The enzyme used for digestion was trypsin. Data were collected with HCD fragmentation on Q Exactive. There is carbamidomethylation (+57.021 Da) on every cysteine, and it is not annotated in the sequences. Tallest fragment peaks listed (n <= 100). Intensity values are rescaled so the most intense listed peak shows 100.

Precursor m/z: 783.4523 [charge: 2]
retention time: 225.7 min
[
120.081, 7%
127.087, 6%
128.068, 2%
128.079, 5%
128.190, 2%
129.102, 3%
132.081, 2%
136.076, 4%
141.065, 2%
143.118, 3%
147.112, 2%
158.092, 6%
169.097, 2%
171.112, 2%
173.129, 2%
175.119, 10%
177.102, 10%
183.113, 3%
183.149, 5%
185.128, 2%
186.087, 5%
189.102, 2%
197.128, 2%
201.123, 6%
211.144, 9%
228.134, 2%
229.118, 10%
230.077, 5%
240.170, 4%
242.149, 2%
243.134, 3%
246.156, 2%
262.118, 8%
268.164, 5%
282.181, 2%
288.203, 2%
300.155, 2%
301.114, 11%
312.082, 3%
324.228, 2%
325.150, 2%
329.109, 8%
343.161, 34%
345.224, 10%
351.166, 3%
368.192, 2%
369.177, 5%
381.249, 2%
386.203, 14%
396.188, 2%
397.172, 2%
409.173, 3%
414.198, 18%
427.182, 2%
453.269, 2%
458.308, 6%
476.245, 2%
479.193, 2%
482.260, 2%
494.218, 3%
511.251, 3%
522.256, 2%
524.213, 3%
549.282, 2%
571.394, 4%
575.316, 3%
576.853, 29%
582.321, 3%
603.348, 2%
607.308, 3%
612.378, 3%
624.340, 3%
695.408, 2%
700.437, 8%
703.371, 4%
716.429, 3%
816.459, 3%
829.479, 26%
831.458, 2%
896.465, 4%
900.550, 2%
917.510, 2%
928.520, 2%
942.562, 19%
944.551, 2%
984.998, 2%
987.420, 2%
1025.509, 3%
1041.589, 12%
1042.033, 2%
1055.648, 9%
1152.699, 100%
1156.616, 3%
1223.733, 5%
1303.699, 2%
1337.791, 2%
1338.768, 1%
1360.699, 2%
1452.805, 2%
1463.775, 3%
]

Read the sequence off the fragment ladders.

Precursor at m/z 783.4523 and 2+, hence neutral mass 1564.890 Da.

Take water plus a proton (19.018) as the start and read the y series from the C-terminus:
y1 175.119: +156.101 = R
y2 288.203: +113.084 = L/I
y3 345.224: +57.021 = G
y4 458.308: +113.084 = L/I
y5 571.394: +113.086 = L/I
y6 700.437: +129.043 = E
y7 829.479: +129.042 = E
y8 942.562: +113.083 = L/I
y9 1055.648: +113.086 = L/I
y10 1152.699: +97.051 = P
y11 1223.733: +71.034 = A
y12 1337.791: +114.058 = N
y13 1452.805: +115.014 = D
Difference between MH+ and the last y ion: 113.09 = L/I

Reading from the N-terminal end, the b series starts at a proton (1.007):
b2 229.118: +228.111 = maybe D + L/I, or E + V, or M + P; order not shown
b3 343.161: +114.043 = N
b4 414.198: +71.037 = A
b5 511.251: +97.053 = P
b6 624.340: +113.089 = L/I

With a calculated mass of 1564.882 Da, LDNAPLIEEILGLR is the matched peptide. The ladders do not distinguish L from I.

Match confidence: very high, 99%
Fragment annotation:
| m/z | ion |
|---|---|
| 175.119 | y1 |
| 288.203 | y2 |
| 345.224 | y3 |
| 458.308 | y4 |
| 571.394 | y5 |
| 700.437 | y6 |
| 829.479 | y7 |
| 942.562 | y8 |
| 1055.648 | y9 |
| 1152.699 | y10 |
| 576.853 | y10²⁺ |
| 1223.733 | y11 |
| 612.378 | y11²⁺ |
| 1337.791 | y12 |
| 1452.805 | y13 |
| 229.118 | b2 |
| 343.161 | b3 |
| 414.198 | b4 |
| 511.251 | b5 |
| 624.340 | b6 |
| 158.092 | y1-NH3 |
| 325.150 | b3-H2O |
| 396.188 | b4-H2O |
| 397.172 | b4-NH3 |
| 607.308 | b6-NH3 |
| 201.123 | a2 |
| 386.203 | a4 |
| 143.118 | int. LG-CO |
| 169.097 | int. AP |
| 171.112 | int. LG |
| 183.149 | int. PL-CO |
| 186.087 | int. NA |
| 211.144 | int. PL |
| 230.077 | int. DN |
| 243.134 | int. IE |
| 282.181 | int. APL |
| 301.114 | int. DNA |
| 324.228 | int. PLI |
| 453.269 | int. PLIE |